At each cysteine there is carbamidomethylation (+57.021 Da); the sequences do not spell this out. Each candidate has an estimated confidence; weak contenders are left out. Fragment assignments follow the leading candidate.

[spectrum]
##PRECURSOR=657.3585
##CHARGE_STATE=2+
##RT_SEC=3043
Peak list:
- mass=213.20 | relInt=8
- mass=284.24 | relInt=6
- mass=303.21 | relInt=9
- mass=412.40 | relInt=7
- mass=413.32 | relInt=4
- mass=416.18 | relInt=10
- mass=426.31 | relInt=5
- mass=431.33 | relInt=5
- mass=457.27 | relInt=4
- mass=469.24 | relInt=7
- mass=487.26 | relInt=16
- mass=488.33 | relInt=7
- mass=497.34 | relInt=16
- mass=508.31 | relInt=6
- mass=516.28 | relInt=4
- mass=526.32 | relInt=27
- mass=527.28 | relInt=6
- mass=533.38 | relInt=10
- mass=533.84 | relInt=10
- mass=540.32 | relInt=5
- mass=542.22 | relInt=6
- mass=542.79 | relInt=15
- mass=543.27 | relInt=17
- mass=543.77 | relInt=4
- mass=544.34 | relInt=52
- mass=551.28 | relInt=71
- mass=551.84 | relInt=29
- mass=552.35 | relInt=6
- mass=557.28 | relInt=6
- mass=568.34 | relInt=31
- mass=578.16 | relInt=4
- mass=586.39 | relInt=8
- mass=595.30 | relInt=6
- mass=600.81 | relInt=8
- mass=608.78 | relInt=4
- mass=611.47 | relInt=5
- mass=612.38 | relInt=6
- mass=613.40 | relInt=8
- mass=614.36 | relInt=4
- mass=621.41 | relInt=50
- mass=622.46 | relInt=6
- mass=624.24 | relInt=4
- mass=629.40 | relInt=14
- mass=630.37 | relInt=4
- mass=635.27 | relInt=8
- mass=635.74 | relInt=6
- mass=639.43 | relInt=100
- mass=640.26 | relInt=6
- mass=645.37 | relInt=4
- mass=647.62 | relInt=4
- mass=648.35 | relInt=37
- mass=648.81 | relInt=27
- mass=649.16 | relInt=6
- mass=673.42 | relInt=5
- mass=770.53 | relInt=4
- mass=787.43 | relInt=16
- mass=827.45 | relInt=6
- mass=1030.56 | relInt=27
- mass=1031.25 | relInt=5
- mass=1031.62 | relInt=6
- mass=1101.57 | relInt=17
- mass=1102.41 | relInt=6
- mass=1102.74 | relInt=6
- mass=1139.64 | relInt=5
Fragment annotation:
551.28 y11++
648.35 p-H2O++
568.34 y5-H2O
1030.56 y10
1101.57 y11
487.26 y4
787.43 y7
416.18 y3
303.21 y2
600.81 y12++
586.39 y5
213.20 b2
469.24 y4-H2O
488.33 y4 13C
527.28 b6
1102.41 y11 13C
284.24 b3
827.45 b9
1139.64 b12
673.42 y6
624.24 b7-NH3
Candidate peptides: {"LVAN(deam)GANSVALQR": "98%"}
PTMs: deamidation on N4 | Monoisotopic mass: 1312.7099 Da | Error: -5.7 ppm | Intensity explained: 37% | Taxon: Prymnesium parvum

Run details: The sample under study is from Prymnesium parvum. Proteins were subjected to digestion with trypsin. Instrument and fragmentation method: Orbitrap Fusion, CID. Low-resolution MS/MS; allow 0.5 m/z on fragment masses.